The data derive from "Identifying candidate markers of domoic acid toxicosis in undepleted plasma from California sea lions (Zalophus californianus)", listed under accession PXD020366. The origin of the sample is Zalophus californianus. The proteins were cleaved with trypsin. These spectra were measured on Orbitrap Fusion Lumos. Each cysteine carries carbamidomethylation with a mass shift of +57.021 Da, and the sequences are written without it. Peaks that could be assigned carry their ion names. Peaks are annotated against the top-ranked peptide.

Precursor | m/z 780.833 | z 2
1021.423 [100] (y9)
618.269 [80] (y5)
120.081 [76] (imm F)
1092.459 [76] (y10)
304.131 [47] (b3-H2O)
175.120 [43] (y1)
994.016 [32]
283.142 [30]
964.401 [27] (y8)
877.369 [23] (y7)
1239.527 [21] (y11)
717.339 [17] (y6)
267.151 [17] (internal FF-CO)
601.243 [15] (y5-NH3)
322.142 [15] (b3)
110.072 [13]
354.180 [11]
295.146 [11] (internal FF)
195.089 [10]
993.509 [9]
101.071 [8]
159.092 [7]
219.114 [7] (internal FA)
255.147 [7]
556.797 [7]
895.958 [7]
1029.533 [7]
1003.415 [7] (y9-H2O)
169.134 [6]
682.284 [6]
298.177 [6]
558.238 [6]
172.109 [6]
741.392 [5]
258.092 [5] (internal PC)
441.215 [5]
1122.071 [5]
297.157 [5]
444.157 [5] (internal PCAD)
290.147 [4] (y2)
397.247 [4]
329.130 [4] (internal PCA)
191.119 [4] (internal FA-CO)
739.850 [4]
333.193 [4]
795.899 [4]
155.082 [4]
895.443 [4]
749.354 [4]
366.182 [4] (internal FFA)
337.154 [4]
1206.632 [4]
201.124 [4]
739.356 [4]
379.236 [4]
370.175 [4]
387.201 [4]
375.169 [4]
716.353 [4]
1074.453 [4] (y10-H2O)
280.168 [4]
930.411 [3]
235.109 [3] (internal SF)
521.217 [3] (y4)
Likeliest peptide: SSFFAGSCVPCADR
Chance of being right: 99%
Next best: none close
PTMs: only the fixed ones | Formula: C65H97N19O22S2 | From protein: Serotransferrin (LOC113916747, A0A6J2CBT6) | Protein positions: 170-183 | Order not shown by the fragments: S1-F3, C11-A12